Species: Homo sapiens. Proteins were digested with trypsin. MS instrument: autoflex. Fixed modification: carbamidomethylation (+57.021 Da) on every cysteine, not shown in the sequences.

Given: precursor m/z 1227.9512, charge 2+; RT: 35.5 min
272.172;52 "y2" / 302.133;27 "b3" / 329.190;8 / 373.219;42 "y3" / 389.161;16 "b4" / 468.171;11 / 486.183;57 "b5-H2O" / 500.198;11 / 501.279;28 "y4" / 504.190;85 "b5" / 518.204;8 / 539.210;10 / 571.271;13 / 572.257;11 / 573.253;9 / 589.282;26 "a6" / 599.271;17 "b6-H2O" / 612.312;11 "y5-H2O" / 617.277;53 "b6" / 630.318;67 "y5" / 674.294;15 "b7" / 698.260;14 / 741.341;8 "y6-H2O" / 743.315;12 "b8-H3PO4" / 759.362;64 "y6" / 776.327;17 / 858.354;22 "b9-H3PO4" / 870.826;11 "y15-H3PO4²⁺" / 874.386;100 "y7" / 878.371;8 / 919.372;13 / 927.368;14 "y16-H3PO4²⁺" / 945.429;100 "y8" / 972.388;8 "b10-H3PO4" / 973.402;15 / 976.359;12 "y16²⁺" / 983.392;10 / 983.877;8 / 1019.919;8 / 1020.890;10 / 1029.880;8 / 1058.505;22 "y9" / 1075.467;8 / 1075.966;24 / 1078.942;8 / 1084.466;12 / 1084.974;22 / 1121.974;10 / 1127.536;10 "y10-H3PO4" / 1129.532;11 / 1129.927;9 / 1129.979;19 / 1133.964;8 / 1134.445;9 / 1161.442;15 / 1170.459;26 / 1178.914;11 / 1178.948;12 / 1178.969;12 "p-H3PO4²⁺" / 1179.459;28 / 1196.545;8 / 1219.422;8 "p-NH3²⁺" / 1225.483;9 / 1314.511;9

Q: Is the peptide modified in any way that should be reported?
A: Yes, it has phosphorylation on S8 and phosphorylation on S12.

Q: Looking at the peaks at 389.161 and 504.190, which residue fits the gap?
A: Gap 115.029: aspartate (D), residue mass 115.027.

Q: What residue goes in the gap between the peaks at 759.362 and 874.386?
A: The gap amounts to 115.024; the matching residue is aspartate (D) at residue mass 115.027.

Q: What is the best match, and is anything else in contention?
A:
1) SDVSDIGS(+79.97)DNCS(+79.97)LADEEQTPR (confident)

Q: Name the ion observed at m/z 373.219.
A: Ion y3 is the peak at m/z 373.219: the last 3 residues (TPR), charge 1+.

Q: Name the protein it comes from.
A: Brefeldin A-inhibited guanine nucleotide-exchange protein 3 (ARFGEF3, Q5TH69), residues 625 to 645.

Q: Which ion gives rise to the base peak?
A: The peak at m/z 874.386 is assigned to y7, which represents the last 7 residues (DEEQTPR), charge 1+.

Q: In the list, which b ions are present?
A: b3, b4, b5, b6 and b7.